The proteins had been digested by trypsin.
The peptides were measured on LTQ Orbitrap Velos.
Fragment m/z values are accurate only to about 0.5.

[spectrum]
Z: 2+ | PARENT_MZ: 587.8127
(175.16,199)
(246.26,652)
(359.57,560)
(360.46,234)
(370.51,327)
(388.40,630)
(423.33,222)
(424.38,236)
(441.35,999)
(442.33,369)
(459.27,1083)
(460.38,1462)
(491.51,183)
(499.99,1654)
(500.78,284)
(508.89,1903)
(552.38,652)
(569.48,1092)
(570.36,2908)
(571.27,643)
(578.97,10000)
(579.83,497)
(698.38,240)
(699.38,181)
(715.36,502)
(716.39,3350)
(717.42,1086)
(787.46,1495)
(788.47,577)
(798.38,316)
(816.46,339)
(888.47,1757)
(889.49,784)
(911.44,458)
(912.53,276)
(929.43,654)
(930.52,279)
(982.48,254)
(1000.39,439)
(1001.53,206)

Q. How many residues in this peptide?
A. Residue count: 11.

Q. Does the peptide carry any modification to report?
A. No.

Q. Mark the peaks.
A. y1 = 175.16, y2 = 246.26, y4 = 460.38, y6 = 716.39, y7 = 787.46, y8 = 888.47, y9 2+ = 508.89, y10 2+ = 552.38, b4 = 388.40, b5 = 459.27, b7 = 715.36, b8 = 816.46, b9 = 929.43, b10 = 1000.39, y9-H2O 2+ = 499.99, b5-H2O = 441.35, b6-H2O = 569.48, b8-H2O = 798.38, b9-H2O = 911.44, b10-H2O = 982.48, b6-NH3 or y5-H2O = 570.36, p-H2O 2+ = 578.97, y6 13C = 717.42, y8 13C = 889.49, b9 13C = 930.52, b10 13C = 1001.53

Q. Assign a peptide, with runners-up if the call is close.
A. ASQTAQQTLAR (prob. 0.99)

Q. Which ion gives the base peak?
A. Ion: p-H2O 2+. m/z: 578.97. Corresponds to the whole peptide after loss of water.

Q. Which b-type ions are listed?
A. b4, b5, b7, b8, b9 and b10.